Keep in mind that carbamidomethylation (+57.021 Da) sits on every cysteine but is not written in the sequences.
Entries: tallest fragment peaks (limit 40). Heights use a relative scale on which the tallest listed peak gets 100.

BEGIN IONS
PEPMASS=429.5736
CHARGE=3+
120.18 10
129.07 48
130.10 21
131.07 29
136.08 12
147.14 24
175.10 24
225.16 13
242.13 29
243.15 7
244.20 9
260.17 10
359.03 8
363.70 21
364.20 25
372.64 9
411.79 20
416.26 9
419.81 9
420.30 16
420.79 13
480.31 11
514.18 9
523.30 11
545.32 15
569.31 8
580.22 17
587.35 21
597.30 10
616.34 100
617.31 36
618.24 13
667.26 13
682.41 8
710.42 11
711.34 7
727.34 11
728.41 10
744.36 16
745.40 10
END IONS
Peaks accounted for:
147.14 y1
260.17 y2
523.30 y9 2+
242.13 b3
129.07 y1-H2O
569.31 y5-H2O
587.35 y5 or y11 2+
Peptide call: LGAKDNTAQQIK, likely, 70%

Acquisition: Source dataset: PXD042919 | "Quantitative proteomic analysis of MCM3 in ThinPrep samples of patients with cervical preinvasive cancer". The sample was sourced from Homo sapiens. The sample: material: cervical cytology cells (ThinPrep liquid-based sample); method: Orbitrap Fusion Lumos, DDA. The digesting enzyme was trypsin. Low-resolution MS/MS; allow 0.5 m/z on fragment masses.